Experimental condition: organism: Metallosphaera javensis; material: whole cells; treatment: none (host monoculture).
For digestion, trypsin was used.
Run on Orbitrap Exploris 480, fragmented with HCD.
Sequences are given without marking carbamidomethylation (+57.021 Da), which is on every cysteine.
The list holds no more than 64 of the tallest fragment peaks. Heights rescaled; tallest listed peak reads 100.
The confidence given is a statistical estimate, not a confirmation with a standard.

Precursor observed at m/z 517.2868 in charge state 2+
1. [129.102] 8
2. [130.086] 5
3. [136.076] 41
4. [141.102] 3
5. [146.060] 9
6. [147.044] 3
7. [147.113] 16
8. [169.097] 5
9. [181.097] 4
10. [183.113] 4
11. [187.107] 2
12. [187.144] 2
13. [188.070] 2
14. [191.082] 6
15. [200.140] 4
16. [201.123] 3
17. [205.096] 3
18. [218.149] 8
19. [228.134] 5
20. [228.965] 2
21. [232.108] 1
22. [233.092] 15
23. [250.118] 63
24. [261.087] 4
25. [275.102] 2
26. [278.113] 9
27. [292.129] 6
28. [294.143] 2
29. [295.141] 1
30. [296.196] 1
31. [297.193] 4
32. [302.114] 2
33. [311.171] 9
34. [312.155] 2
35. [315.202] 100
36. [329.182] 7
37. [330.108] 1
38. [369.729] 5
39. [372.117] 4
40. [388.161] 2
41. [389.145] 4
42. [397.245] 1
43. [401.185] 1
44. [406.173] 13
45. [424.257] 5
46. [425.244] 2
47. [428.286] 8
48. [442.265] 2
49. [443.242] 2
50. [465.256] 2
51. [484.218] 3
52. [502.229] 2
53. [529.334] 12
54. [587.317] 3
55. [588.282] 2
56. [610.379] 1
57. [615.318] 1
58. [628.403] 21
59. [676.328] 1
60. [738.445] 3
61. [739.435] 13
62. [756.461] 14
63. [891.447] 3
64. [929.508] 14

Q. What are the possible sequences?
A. NYQVTIPAK
Chance of being right: 0.99

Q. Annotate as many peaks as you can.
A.
129.10,y1-H2O
130.09,y1-NH3
136.08,immonium Y
141.10,PA-CO internal
147.11,y1
169.10,PA internal
200.14,y2-H2O
201.12,y2-NH3
218.15,y2
228.13,QV internal
250.12,a2
261.09,b2-NH3
278.11,b2
292.13,YQ internal
297.19,y3-H2O
311.17,QVT-H2O internal
315.20,y3
329.18,QVT internal
369.73,y7-H2O++
388.16,b3-H2O
389.15,b3-NH3
406.17,b3
428.29,y4
442.27,QVTI internal
529.33,y5
588.28,b5-H2O
628.40,y6
738.45,y7-H2O
739.44,y7-NH3
756.46,y7